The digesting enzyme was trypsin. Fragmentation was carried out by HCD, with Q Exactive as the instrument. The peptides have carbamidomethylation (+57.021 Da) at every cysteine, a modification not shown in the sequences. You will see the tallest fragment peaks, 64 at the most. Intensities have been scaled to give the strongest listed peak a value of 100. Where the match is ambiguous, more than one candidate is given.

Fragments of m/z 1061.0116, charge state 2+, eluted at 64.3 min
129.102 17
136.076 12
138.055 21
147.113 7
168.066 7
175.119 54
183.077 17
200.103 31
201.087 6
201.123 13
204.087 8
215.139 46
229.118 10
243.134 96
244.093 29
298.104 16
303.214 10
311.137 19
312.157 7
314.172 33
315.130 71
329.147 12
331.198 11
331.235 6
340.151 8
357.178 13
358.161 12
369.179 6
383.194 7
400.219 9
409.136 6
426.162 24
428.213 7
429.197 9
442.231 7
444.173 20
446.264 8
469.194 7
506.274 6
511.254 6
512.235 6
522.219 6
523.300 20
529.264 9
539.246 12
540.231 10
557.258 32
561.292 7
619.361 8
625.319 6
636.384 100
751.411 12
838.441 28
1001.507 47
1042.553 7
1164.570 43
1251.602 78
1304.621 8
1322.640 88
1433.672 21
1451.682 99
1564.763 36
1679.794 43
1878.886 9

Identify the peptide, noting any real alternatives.
IEAQDIEASYYSDLGYKR
Assignment confidence: 0.99

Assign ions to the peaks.
- 636.38: y5
- 1451.68: y12
- 243.13: b2
- 1322.64: y11
- 1251.60: y10
- 315.13: int(AQD)
- 175.12: y1
- 1001.51: y8
- 215.14: a2
- 1164.57: y9
- 1679.79: y14
- 1564.76: y13
- 314.17: b3
- 557.26: b5
- 200.10: int(AQ)
- 244.09: int(QD)
- 838.44: y7
- 1433.67: y12-H2O
- 444.17: int(EAQD)
- 523.30: y4
- 311.14: int(EAQ-H2O)
- 183.08: int(EA-H2O)
- 201.12: int(DI-CO)
- 357.18: int(QDI)
- 329.15: int(EAQ)
- 539.25: b5-H2O
- 358.16: int(DIE)
- 136.08: immonium Y
- 751.41: y6
- 229.12: int(DI)
- 303.21: y2
- 540.23: b5-NH3
- 1878.89: y16
- 429.20: int(DIEA)
- 529.26: a5
- 1304.62: y11-H2O
- 340.15: int(DIE-H2O)
- 619.36: y5-NH3
- 428.21: int(AQDI)
- 442.23: b4
- 201.09: int(EA)
- 506.27: y4-NH3